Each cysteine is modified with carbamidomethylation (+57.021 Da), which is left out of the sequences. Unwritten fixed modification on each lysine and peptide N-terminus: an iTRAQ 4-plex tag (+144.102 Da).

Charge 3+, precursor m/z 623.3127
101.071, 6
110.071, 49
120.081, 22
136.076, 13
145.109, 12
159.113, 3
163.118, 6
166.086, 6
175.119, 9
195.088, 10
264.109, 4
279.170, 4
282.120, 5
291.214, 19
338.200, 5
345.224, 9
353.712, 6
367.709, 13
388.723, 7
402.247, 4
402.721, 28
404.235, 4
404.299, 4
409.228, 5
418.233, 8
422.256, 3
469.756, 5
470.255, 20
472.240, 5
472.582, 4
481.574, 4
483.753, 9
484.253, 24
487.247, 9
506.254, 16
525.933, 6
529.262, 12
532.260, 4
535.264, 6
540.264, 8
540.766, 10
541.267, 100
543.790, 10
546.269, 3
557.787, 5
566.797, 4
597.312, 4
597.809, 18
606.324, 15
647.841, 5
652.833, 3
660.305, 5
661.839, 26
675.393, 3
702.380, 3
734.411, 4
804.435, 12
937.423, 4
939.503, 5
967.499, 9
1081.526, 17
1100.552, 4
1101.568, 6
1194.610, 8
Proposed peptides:
1) MKGETMDLQHGSVF (secure, 99%)
Modified residues: only the fixed ones | Formula: C75[13C]6H130N20[15N]2O24S2 | Theoretical neutral mass: 1866.9212 Da | Precursor error: -2.6 ppm | Explained intensity: 49% | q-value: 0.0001 | Taxon: Mus musculus | Order not fixed by the main ion series: M1-E4, H10-V13
Identified fragments:
101.071  Q immonium
110.071  H immonium
120.081  F immonium
145.109  tag ion
166.086  y1
195.088  internal HG
264.109  internal HGS-H2O
282.120  internal HGS
367.709  b4++
409.228  b5-H2O++
418.233  b5++
483.753  b6++
532.260  b7-H2O++
541.267  b7++
546.269  y5
597.809  b8++
652.833  b9-H2O++
661.839  b9++
734.411  b4
1081.526  b7
1194.610  b8

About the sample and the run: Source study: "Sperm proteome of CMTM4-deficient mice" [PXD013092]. The biological source of the sample is Mus musculus. Sample details: material: sperm; itraq mix: Cmtm4 knockout and wild type. The proteins had been digested by trypsin. The measurements were made on Q Exactive.